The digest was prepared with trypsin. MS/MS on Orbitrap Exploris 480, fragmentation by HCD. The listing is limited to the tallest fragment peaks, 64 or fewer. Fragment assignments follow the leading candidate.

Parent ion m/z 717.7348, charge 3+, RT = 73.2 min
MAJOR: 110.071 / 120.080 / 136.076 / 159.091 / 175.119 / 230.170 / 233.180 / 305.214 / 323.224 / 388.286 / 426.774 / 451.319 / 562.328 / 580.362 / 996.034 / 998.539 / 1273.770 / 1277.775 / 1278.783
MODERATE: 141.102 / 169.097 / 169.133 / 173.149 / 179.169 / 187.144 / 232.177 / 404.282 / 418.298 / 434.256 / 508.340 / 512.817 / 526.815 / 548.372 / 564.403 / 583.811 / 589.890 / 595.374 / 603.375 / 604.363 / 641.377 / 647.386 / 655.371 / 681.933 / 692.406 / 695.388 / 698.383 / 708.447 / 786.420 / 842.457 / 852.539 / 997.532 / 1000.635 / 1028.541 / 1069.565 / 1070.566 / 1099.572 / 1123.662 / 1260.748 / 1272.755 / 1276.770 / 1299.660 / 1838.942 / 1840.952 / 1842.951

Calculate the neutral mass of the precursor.
(m/z − 1.00728) × 3 = 2150.183 Da.

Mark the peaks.
* 120.080 = Imm-F
* 159.091 = Imm-W
* 305.214 = whole tag
* 426.774 = b2^2+
* 451.319 = y1
* 526.815 = b4^2+
* 562.328 = b5^2+
* 580.362 = y2
* 655.371 = b6^2+
* 695.388 = y3
* 786.420 = b8^2+
* 842.457 = y4
* 852.539 = b2
* 1028.541 = y5
* 1099.572 = y6
* 1123.662 = b5
* 1299.660 = y8

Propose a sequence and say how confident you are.
(tmtpro)-K(tmtpro)DAEAWFN(deam)EK(tmtpro) (confidence 0.99)

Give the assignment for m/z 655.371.
The ion observed at m/z 655.371 is b6^2+. It represents the first 6 residues (KDAEAW), charge 2+.

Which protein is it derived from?
Keratin, type I cytoskeletal 28 (KRT28, Q7Z3Y7), residues 275 to 284; it is shared, with other genes numbering 1.

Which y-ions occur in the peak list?
y1, y2, y3, y4, y5, y6 and y8.

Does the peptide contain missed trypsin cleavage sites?
1: after K1.